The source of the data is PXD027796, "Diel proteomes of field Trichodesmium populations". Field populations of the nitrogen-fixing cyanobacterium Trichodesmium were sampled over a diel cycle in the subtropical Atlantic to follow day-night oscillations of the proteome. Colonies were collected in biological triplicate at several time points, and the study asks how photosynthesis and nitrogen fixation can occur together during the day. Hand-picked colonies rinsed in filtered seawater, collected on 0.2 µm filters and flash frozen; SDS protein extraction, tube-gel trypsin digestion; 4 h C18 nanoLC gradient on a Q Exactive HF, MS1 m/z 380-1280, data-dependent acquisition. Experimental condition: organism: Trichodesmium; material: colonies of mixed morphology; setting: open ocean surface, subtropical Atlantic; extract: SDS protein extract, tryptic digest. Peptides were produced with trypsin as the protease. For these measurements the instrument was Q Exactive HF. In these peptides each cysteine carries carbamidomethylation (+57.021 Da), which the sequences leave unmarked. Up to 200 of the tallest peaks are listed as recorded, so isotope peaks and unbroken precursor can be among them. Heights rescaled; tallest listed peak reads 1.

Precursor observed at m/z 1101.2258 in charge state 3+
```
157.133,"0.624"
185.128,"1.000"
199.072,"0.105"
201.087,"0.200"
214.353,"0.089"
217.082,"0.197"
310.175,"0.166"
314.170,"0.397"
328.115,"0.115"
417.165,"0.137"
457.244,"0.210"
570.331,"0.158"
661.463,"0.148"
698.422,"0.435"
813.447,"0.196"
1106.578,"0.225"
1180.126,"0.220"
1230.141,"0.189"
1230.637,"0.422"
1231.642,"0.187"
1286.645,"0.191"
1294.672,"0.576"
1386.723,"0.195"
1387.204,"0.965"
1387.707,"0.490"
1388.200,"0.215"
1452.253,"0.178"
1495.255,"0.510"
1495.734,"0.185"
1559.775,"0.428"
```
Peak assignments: 310.175 y2 +YK, 457.244 y3 +F, 570.331 y4 +L, 698.422 y5 +K, 813.447 y6 +D, 1230.141 y20++, 1386.723 y23++ +GQQ, 185.128 b2 +IA, 314.170 b3 +E, 157.133 a2, 199.072 int ES-H2O, 201.087 int AE, 217.082 int ES, 1230.637 y20++ isotope
Top hit: IAESEGQQTFNILDRTDDTLQLDKLFYK
How sure: 0.90
Next best: none close
Intensity explained: 48% | Cleavages seen: 9 of 27 | Precursor neutral mass: 3300.656 Da